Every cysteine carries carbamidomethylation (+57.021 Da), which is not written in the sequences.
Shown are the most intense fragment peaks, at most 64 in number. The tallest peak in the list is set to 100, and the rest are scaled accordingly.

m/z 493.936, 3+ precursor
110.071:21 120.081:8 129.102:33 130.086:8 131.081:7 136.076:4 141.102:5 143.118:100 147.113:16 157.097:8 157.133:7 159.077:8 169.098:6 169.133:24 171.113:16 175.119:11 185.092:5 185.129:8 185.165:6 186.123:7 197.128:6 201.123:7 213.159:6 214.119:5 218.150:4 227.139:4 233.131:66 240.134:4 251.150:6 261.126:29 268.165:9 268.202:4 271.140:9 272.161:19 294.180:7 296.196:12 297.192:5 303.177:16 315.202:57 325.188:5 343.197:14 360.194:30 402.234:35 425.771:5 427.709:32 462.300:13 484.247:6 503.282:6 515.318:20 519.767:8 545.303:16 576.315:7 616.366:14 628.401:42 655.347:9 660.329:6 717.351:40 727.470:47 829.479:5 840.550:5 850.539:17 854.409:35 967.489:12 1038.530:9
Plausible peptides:
- GISALALHGDLEQR | confident
Modified residues: none
Formula: C63H106N20O21
Calculated monoisotopic mass: 1478.7841 Da
Bonds covered: 10 of 13
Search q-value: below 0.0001
Observed mass: 1478.786 Da
Order not shown by the fragments: G1-I2, S3-A4, L11-E12
Peak annotations:
110.071 21 imm H
120.081 8 ?
129.102 33 ?
130.086 8 ?
131.081 7 ?
136.076 4 ?
141.102 5 ?
143.118 100 a2
147.113 16 ?
157.097 8 ?
157.133 7 ?
159.077 8 ?
169.098 6 ?
169.133 24 ?
171.113 16 b2
175.119 11 y1
185.092 5 ?
185.129 8 ?
185.165 6 ?
186.123 7 ?
197.128 6 ?
201.123 7 ?
213.159 6 ?
214.119 5 ?
218.150 4 ?
227.139 4 ?
233.131 66 ?
240.134 4 b3-H2O
251.150 6 ?
261.126 29 ?
268.165 9 ?
268.202 4 ?
271.140 9 ?
272.161 19 int. ISA
294.180 7 ?
296.196 12 ?
297.192 5 ?
303.177 16 y2
315.202 57 ?
325.188 5 ?
343.197 14 int. SALA
360.194 30 ?
402.234 35 ?
425.771 5 ?
427.709 32 y7++
462.300 13 ?
484.247 6 y8++
503.282 6 ?
515.318 20 ?
519.767 8 y9++
545.303 16 y4
576.315 7 y10++
616.366 14 ?
628.401 42 ?
655.347 9 y12++
660.329 6 y5
717.351 40 y6
727.470 47 ?
829.479 5 ?
840.550 5 ?
850.539 17 ?
854.409 35 y7
967.489 12 y8
1038.530 9 y9

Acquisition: The sample was digested using trypsin. Instrument: Q Exactive (fragmentation by HCD).